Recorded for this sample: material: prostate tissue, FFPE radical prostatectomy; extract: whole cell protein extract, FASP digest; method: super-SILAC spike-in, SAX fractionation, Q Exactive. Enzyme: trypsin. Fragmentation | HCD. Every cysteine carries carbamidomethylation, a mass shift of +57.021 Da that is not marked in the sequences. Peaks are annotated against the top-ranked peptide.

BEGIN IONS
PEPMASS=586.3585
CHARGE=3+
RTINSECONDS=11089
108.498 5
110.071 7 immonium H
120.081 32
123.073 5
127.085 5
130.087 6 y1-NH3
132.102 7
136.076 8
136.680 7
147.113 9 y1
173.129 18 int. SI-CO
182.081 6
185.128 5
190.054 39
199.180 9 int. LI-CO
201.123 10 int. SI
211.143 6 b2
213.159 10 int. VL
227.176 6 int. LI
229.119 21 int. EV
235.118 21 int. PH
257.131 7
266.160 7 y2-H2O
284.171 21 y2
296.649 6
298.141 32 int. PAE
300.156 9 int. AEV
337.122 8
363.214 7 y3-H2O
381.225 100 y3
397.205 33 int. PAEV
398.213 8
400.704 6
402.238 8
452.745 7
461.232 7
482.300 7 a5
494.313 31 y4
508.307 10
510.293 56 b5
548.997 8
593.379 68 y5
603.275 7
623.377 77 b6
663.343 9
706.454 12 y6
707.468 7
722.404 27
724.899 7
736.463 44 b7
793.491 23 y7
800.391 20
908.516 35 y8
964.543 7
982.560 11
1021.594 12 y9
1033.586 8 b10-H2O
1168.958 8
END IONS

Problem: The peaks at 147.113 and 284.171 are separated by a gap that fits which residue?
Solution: For a gap of 137.058, the match is histidine (H), with residue mass 137.059.

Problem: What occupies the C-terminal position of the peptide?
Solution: Lysine [K].

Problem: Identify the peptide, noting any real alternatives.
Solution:
1) IPAEVLILN(+0.98)SIVLPHK, 99%

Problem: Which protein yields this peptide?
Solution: Mannose-1-phosphate guanylyltransferase regulatory subunit alpha (GMPPA, Q96IJ6), residues 393 to 408.

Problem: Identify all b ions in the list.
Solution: b2, b5, b6 and b7.

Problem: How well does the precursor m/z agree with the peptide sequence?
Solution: Computed m/z 586.3572, giving +2.2 ppm error.

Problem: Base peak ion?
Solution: Peak m/z 381.225 -> y3: the last 3 residues (PHK), charge 1+.